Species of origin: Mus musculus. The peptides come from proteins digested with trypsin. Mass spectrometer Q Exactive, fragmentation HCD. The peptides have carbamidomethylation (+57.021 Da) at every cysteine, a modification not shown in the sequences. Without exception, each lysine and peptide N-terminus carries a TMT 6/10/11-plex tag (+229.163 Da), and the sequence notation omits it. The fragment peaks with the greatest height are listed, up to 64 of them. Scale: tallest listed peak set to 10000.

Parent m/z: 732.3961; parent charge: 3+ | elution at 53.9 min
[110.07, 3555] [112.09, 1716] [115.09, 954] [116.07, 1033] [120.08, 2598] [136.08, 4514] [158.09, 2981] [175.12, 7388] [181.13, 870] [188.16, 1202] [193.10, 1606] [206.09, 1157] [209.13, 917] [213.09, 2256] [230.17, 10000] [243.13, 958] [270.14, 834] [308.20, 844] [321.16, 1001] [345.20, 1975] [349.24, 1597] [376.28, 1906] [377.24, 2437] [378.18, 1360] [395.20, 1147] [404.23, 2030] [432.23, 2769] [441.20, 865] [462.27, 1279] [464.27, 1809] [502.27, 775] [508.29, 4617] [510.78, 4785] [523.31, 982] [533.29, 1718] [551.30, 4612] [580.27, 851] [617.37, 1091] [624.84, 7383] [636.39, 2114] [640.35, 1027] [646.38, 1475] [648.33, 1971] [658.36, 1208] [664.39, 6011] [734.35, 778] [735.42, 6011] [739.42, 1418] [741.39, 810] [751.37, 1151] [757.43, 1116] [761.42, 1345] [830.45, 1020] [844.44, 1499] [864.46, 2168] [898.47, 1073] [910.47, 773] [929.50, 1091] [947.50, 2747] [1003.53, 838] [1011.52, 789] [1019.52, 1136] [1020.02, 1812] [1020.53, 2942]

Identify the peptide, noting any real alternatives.
1) FSSLAPDLDRLNELGYR - 99%

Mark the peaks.
112.09 = R-NH3 immonium, 120.08 = F immonium, 136.08 = Y immonium, 158.09 = y1-NH3, 175.12 = y1, 213.09 = PD internal, 230.17 = cleaved tag, 243.13 = EL internal, 321.16 = y2-NH3, 349.24 = a1, 377.24 = b1, 378.18 = y3-NH3, 395.20 = y3, 441.20 = PDLD internal, 464.27 = b2, 502.27 = y8-NH3^2, 508.29 = y4, 510.78 = y8^2, 523.31 = a3, 533.29 = b3-H2O, 551.30 = b3, 624.84 = y10^2, 636.39 = a4, 646.38 = b4-H2O, 664.39 = b4, 734.35 = y6-NH3, 735.42 = b5, 751.37 = y6, 844.44 = b13^2, 864.46 = y7, 929.50 = b15^2, 947.50 = b7, 1003.53 = y8-NH3

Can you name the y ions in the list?
y1, y3, y4, y6, y7, y8 and y10.

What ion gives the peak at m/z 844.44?
The peak at m/z 844.44 is b13^2: the first 13 residues (FSSLAPDLDRLNE), charge 2+.

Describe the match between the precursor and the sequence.
The computed m/z is 732.3935; the error is therefore +3.6 ppm.